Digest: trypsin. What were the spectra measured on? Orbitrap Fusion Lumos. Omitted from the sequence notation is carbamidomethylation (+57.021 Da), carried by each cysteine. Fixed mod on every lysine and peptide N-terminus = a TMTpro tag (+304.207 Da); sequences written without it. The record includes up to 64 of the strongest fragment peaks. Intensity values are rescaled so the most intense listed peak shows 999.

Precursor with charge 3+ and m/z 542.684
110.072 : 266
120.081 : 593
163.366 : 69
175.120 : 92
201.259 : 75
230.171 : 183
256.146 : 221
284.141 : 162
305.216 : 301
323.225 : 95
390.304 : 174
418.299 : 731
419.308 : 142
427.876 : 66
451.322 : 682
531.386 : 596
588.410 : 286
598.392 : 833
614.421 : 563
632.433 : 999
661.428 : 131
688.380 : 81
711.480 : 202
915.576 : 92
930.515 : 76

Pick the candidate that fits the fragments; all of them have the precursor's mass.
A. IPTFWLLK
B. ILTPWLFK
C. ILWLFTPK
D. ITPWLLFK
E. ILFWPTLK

The answer is B. Matched b and y ions by option: 2 for A, 7 for B, 3 for C, 5 for D and 3 for E.

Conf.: very high
Annotation: {"Imm-F": 120.081, "int PW-CO": 256.146, "int PW": 284.141, "cleaved tag": 305.216, "a1": 390.304, "b1": 418.299, "y1": 451.322, "b2": 531.386, "y2": 598.392, "b3-H2O": 614.421, "b3": 632.433, "y3": 711.480, "b5": 915.576}